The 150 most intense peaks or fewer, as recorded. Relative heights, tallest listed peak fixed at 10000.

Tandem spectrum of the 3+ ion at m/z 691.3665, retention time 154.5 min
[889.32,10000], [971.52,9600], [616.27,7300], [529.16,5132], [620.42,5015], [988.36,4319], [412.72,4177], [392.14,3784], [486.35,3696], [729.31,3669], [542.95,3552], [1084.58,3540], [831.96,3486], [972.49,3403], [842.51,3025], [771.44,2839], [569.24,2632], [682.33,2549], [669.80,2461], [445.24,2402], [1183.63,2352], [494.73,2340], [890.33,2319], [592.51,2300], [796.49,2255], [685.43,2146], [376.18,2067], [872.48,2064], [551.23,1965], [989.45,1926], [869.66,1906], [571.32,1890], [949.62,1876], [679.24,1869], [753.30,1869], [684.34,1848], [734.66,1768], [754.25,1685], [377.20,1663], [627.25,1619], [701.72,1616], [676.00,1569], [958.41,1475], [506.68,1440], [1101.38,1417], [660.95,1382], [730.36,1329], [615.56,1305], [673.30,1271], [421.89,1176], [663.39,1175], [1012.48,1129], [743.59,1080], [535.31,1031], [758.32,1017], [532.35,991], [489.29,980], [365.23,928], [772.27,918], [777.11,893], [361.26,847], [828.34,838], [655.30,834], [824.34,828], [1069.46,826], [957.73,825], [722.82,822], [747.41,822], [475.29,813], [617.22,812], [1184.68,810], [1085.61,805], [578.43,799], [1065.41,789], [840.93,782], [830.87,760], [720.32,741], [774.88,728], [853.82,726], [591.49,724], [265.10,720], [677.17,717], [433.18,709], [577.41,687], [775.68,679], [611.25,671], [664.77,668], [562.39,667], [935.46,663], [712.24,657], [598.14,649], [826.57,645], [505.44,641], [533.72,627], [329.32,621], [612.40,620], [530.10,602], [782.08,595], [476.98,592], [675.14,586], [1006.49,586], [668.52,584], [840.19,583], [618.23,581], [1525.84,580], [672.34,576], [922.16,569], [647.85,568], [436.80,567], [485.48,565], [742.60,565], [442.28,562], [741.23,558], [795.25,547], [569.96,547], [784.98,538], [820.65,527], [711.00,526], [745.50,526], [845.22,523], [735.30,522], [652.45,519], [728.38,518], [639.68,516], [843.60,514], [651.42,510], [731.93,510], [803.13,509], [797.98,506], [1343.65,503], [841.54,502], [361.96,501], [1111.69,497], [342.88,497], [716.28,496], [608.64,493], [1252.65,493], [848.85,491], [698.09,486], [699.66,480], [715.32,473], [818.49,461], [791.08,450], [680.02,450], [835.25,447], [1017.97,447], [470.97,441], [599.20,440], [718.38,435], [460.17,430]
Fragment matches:
* 392.14 = y3 +GC(cam)R
* 529.16 = y4 +H
* 616.27 = y5 +S
* 729.31 = y6 +L
* 365.23 = y6(2+)
* 889.32 = y7 +C(cam)
* 445.24 = y7(2+)
* 988.36 = y8 +V
* 494.73 = y8(2+)
* 1101.38 = y9 +L
* 551.23 = y9(2+)
* 651.42 = y11(2+) +AE
* 872.48 = y15(2+)
* 329.32 = b1 +(tmt)-V
* 442.28 = b2 +L
* 571.32 = b3 +E
* 684.34 = b4 +L
* 771.44 = b5 +S
* 842.51 = b6 +A
* 971.52 = b7 +E
* 1084.58 = b8 +L
* 542.95 = b8(2+)
* 1183.63 = b9 +V
* 592.51 = b9(2+)
* 1343.65 = b10 +C(cam)
* 672.34 = b10(2+)
* 840.93 = b13(2+) +LSH
* 869.66 = b14(2+) +G
* 949.62 = b15(2+) +C(cam)
* 712.24 = y6-NH3
* 663.39 = b10-H2O(2+)
* 1525.84 = b12-H2O
* 831.96 = b13-H2O(2+)
* 685.43 = precursor-H2O(3+)
* 530.10 = y4 13C
* 617.22 = y5 13C
* 730.36 = y6 13C
* 772.27 = b5 13C
* 843.60 = b6 13C
* 890.33 = y7 13C
* 972.49 = b7 13C
* 989.45 = y8 13C
* 1085.61 = b8 13C
* 1184.68 = b9 13C
Possible identities:
1) (tmt)-VLELSAELVC(cam)LSHGC(cam)R, high, 99%
Monoisotopic mass: 2071.0757 Da
Mass error: +0.9 ppm
Matched intensity: 51%
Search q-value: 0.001
Termini: one end was not made by the enzyme
Residues whose order the peaks leave open: none

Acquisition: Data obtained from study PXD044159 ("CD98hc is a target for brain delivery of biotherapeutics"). Sample source (organism): Homo sapiens. The study engineers an Fc-based transport vehicle binding CD98hc (SLC3A2) to carry antibodies across the blood-brain barrier, and characterises its kinetics and biodistribution in knock-in mice and cynomolgus monkeys. These runs are TMT-multiplexed proteomics of isolated brain vessels (capillaries), likely used to profile membrane transporter targets such as CD98hc at the blood-brain barrier. The runs are two TMT sets, each split into 8 high-pH fractions. The proteins underwent trypsin digestion. These are CID spectra acquired on Orbitrap Fusion. Fragment masses are of low resolution, good to about 0.5 m/z.